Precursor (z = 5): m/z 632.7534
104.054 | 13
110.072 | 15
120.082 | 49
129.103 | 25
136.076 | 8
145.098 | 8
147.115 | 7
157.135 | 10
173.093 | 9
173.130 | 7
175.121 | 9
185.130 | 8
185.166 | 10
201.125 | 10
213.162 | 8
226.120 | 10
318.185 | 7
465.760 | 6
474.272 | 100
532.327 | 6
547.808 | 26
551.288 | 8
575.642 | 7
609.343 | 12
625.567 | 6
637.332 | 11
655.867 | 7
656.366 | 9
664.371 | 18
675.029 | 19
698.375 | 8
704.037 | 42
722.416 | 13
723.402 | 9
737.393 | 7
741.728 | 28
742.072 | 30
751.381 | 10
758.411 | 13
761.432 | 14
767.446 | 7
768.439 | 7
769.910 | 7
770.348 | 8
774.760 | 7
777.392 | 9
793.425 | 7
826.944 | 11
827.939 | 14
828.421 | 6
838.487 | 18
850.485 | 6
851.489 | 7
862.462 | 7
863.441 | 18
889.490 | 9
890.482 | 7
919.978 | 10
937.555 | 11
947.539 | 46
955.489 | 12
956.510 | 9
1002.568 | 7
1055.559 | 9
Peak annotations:
y1 175.121
y4 532.327
y6 761.432
y7 889.490
y8 1002.568
y13(2+) 758.411
y14(2+) 826.944
y15(2+) 862.462
y16(2+) 919.978
y17(2+) 955.489
y17(3+) 637.332
y18(3+) 675.029
y19(2+) 1055.559
y19(3+) 704.037
y20(3+) 741.728
y21(3+) 774.760
b2 185.130
b8 767.446
b9 838.487
b10 937.555
a2 157.135
imm. H 110.072
imm. F 120.082
imm. Y 136.076
Peptide: LAKPQASAAVISLADAHAYAAHLQTQPLFR, 99%
Formula: C143H227N41O40 | Explained intensity: 38% | Protein match: Sulfur carrier protein FdhD (fdhD, A0A8S0W2J8) | Location: 119-148
Likely interfering peptide: LGFPQLTYGIR (2+), giving b3 318.185, y5 609.343, y7 850.485, y8 947.539

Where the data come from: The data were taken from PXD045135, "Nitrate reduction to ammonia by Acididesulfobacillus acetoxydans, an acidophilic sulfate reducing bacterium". The sample is from Acididesulfobacillus acetoxydans. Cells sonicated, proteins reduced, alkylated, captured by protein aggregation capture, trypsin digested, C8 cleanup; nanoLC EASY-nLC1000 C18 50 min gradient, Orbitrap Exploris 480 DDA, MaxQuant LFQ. Conditions of this sample: strain: DSM 29876; material: cells; medium: anoxic basal medium with glycerol and yeast extract; time: mid-exponential phase; treatment: nitrate as electron acceptor (20 mM nitrate). Enzyme used for proteolysis: trypsin. Fragmentation: HCD; instrument: Orbitrap Exploris 480.